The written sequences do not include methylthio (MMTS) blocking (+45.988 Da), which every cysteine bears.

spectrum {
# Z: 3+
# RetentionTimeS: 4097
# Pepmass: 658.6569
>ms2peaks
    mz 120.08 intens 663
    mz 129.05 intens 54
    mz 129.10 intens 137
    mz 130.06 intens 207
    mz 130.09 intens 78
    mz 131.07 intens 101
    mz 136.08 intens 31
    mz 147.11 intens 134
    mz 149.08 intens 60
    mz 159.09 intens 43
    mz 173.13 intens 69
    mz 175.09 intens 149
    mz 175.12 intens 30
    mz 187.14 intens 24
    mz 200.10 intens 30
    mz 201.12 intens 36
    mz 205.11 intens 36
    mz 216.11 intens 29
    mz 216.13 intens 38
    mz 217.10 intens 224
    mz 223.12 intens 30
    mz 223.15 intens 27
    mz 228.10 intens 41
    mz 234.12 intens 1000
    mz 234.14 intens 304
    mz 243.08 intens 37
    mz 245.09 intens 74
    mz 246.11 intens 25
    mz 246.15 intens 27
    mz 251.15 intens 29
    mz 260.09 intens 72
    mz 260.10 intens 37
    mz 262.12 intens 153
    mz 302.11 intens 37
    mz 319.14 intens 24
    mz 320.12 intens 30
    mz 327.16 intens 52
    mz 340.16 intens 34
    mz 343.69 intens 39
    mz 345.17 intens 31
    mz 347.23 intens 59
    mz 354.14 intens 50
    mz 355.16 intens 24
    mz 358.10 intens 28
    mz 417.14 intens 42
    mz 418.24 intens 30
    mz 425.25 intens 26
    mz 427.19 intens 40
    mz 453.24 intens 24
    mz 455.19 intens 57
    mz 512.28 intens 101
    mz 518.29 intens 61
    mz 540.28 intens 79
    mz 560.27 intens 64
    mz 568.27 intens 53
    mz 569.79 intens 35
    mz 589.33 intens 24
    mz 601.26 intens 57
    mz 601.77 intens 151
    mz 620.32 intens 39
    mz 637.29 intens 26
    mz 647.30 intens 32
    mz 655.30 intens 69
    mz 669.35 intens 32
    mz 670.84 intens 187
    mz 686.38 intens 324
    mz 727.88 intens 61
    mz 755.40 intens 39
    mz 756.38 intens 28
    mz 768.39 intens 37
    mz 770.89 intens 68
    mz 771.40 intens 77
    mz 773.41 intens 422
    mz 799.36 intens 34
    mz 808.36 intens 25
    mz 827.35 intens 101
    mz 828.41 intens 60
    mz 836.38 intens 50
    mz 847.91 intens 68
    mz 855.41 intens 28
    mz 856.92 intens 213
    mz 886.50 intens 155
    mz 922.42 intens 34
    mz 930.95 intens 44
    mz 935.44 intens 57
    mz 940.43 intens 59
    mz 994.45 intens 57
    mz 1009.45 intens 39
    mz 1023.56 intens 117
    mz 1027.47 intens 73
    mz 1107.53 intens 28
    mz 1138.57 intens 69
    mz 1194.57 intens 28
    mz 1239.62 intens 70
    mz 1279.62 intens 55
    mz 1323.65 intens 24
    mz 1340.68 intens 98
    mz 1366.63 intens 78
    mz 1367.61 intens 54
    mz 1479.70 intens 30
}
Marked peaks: a2 (234.12), immonium F (120.08), y8 (773.41), y7 (686.38), y2 (234.14), y17++ (856.92), y13++ (670.84), y9 (886.50), b2 (262.12), y1-H2O (129.10), y1 (147.11), y10 (1023.56), y10++ (512.28), y13 (1340.68), PAGNIS internal (540.28), y1-NH3 (130.09), b2-NH3 (245.09), GDS internal (260.09), y12 (1239.62), y11 (1138.57), SI-CO internal (173.13), y15++ (770.89), y17-H2O++ (847.91), y5 (518.29), y16++ (828.41), y3 (347.23), TTDH internal (455.19), b11++ (601.26), b13-H2O (1367.61), b8 (836.38), TDH internal (354.14), b4-NH3 (417.14), y7++ (343.69), y8-H2O (755.40), y12++ (620.32), y2-H2O (216.13), b3-NH3 (302.11), SI internal (201.12), y11++ (569.79), PAGN internal (340.16), y7-NH3 (669.35), FGD internal (320.12), HI internal (251.15), y8-NH3 (756.38), HI-CO internal (223.15), b3 (319.14), PAGNI internal (453.24), y13-NH3 (1323.65), y6 (589.33)
Best candidate: NFGDSITTDHISPAGNISK
Chance of being right: 99%
Precursor error: -0.1 ppm; Intensity explained: 67%; Backbone bonds with an ion: 15 of 18; Protein's organism: Marchantia polymorpha; Residues the ladder does not order: N1-F2, S5-I6, G15-N16

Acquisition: Organism(s): Marchantia polymorpha. Cleavage enzyme: trypsin. Recorded with HCD fragmentation (instrument: Orbitrap Exploris 480).